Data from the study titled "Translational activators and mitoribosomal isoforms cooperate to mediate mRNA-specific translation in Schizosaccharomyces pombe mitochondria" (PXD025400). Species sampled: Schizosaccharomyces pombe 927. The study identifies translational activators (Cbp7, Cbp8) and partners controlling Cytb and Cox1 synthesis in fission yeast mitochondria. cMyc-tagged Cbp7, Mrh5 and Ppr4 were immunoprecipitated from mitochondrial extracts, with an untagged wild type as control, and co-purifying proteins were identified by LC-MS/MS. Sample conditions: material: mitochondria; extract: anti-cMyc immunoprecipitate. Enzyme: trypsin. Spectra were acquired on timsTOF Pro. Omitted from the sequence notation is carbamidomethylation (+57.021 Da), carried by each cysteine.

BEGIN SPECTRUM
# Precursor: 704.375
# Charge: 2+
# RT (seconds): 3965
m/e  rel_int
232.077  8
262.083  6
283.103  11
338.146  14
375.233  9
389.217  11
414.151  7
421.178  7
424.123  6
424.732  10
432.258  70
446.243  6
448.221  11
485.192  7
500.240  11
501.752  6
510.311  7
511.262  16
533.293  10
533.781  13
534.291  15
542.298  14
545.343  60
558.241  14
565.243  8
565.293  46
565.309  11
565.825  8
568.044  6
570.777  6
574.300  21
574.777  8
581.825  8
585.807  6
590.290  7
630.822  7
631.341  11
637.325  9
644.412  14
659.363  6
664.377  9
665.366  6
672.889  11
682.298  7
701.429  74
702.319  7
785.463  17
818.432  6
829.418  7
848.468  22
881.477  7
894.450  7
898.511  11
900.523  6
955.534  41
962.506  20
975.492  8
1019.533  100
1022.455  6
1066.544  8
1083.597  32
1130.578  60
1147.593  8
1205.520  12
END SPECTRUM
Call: FLQGNM[+15.9949]GVIGSLR
Assignment confidence: almost certain, 99%
Other contenders: none close
PTMs: oxidation on M6
Formula: C61H102N18O18S
From protein: Heavy metal tolerance protein (hmt1, Q02592)
Taxon: Schizosaccharomyces pombe
Observed mass: 1406.735 Da
Order taken from the database: F1-L2, S11-R13
Ion assignments: 375.233 [y3] | 389.217 [b3] | 424.732 [y8²⁺] | 432.258 [y4] | 446.243 [b4] | 501.752 [y10-NH3²⁺] | 542.298 [y11-CH4SO²⁺] | 545.343 [y5] | 565.293 [y11-H2O²⁺] | 574.300 [y11²⁺] | 644.412 [y6] | 701.429 [y7] | 848.468 [y8] | 898.511 [y9-CH4SO] | 955.534 [y10-CH4SO] | 962.506 [y9] | 1019.533 [y10] | 1083.597 [y11-CH4SO] | 1130.578 [y11-NH3] | 1147.593 [y11]